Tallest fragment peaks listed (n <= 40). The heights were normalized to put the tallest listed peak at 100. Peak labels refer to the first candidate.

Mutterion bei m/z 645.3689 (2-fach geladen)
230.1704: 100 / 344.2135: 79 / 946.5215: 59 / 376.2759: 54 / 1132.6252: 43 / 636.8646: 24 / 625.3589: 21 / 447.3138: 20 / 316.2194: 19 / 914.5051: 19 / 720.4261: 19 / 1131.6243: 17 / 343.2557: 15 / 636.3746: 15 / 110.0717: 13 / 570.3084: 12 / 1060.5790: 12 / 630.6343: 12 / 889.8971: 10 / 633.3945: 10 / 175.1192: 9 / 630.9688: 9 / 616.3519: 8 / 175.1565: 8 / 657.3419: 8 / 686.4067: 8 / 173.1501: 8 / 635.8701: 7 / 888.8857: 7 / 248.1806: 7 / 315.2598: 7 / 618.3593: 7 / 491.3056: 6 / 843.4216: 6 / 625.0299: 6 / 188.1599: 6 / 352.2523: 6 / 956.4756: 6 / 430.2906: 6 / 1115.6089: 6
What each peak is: 376.28: y1 +K[TMT6plex] | 447.31: y2 +A | 633.39: y3 +W | 720.43: y4 +S | 946.52: y6 +PE | 344.21: b1 +[TMT6plex]-N | 570.31: b3 +PE | 657.34: b4 +S | 843.42: b5 +W | 430.29: y2-NH3 | 316.22: a1 | 230.17: tag ion
Leading candidate: [TMT6plex]-NPESWAK[TMT6plex]
Match confidence: 99%
PTMs: a TMT 6/10/11-plex tag on the N-terminus and a TMT 6/10/11-plex tag on K7 | Chemical formula: C53[13C]8H94N12[15N]2O16 | Error: +4.0 ppm | Backbone bonds with an ion: 5 of 6 | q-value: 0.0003 | Order taken from the database: P2-E3

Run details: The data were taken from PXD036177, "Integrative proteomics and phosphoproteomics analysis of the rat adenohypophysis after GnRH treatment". Taxon: Rattus norvegicus. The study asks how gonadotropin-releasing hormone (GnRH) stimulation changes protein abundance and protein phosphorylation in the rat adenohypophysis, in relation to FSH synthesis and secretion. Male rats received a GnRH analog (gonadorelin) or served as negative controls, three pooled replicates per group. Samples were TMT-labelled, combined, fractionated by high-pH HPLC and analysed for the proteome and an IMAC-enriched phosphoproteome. The sample: material: adenohypophysis; multiplexed conditions: negative control and GnRH (gonadorelin) treated. Digestion: trypsin. Acquired on Q Exactive HF with HCD.